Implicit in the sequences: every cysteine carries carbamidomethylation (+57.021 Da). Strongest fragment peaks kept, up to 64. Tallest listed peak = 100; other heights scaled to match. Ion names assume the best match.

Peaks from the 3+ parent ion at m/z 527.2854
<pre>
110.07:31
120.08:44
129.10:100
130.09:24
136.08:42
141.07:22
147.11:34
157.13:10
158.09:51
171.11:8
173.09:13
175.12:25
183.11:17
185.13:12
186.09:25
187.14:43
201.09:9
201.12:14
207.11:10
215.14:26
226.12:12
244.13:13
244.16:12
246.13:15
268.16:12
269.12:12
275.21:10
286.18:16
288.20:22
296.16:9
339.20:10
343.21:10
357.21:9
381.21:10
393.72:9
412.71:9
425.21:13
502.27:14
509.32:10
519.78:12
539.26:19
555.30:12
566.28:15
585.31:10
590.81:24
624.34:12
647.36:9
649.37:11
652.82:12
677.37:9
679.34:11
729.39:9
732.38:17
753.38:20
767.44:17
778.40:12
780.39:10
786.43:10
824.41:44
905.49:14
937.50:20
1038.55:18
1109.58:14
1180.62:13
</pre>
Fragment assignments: 147.11: y1 +K, 381.21: y3 +YA, 624.34: y5 +DK, 753.38: y6 +E, 824.41: y7 +A, 412.71: y7²⁺, 937.50: y8 +L, 1038.55: y9 +T, 519.78: y9²⁺, 1109.58: y10 +A, 555.30: y10²⁺, 1180.62: y11 +A, 590.81: y11²⁺, 647.36: y12²⁺ +L, 186.09: b2 +NA, 129.10: y1-H2O, 130.09: y1-NH3, 201.12: y2-NH3, 269.12: b3-H2O, 158.09: a2, 226.12: int. AAT-H2O, 244.13: int. AAT, 268.16: int. ATL-H2O, 286.18: int. ATL, 357.21: int. ATLA, 136.08: imm. Y
Candidate sequences: {"NATLAATLAEDKYAK": "90%"}
Explained intensity: 50%; Bonds covered: 11 of 14; Precursor neutral mass: 1578.834 Da; Residues whose order the peaks leave open: N1-A2, D11-K12, Y13-A14

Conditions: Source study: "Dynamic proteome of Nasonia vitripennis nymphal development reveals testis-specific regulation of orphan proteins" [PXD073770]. Sample origin: Nasonia vitripennis. Enzymatic digestion was performed using trypsin. The mass spectrometer was Q Exactive HF.